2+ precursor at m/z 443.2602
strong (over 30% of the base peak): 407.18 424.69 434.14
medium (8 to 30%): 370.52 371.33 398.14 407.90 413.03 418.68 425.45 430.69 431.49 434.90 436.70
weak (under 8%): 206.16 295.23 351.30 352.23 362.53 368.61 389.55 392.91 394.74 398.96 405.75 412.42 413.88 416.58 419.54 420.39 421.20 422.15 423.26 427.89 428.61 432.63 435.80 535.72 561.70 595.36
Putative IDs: unknown

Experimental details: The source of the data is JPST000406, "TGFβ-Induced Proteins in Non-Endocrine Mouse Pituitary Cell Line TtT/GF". Sample species: Mus musculus. Sample details: strain: TtT/GF; material: cultured cells; silac mix: vehicle (light) and SB431542 TGFβ receptor I inhibitor (heavy); fraction: fraction 12. The digesting enzyme was trypsin. Analysis was carried out on LTQ Orbitrap. Fragment tolerance: 0.5 m/z.